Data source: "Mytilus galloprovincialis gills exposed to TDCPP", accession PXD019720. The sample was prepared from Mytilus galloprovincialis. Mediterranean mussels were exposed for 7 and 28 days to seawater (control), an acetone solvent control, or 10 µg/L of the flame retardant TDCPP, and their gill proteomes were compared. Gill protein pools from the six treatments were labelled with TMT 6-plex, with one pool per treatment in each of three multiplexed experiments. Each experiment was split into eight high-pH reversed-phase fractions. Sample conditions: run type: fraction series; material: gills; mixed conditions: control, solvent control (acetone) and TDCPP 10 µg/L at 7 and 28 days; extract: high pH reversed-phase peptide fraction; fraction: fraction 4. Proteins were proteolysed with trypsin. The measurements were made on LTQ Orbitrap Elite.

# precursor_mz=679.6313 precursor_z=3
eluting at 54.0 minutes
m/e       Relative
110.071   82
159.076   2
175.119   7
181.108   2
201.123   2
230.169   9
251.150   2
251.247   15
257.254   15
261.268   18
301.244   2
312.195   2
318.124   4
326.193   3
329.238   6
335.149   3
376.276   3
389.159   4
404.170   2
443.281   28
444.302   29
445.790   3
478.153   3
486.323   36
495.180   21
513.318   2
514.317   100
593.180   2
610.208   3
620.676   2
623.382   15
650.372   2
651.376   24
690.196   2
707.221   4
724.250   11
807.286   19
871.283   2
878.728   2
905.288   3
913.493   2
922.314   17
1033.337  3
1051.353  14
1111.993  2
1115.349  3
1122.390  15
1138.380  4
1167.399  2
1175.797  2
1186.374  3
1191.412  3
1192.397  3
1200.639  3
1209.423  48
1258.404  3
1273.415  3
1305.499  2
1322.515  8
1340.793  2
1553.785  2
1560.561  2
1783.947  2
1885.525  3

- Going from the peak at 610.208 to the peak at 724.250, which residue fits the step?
  Observed 114.042, residue mass 114.043, matched to asparagine (N).

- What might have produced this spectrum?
  (tmt)-VNAHLSAEDM(ox)NDC(cam)C(cam)R
Probability correct: 0.99

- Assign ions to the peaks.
  175.119 → y1
335.149 → y2
495.180 → y3
610.208 → y4
724.250 → y5
871.283 → y6
1115.349 → y8
1273.415 → y10
329.238 → b1
443.281 → b2
514.317 → b3
651.376 → b4
326.193 → b4++
318.124 → y2-NH3
478.153 → y3-NH3
593.180 → y4-NH3
707.221 → y5-NH3
807.286 → y6-CH4SO
922.314 → y7-CH4SO
1051.353 → y8-CH4SO
1122.390 → y9-CH4SO
1209.423 → y10-CH4SO
1322.515 → y11-CH4SO
301.244 → a1
486.323 → a3
623.382 → a4
159.076 → SA internal
201.123 → LS internal
251.150 → HL internal
110.071 → Imm-H
230.169 → tag ion

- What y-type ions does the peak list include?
  y1, y2, y3, y4, y5, y6, y8 and y10.

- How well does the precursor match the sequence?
  Taking 679.6310 as the calculated m/z, the error equals +0.4 ppm.

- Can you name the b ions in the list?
  b1, b2, b3 and b4.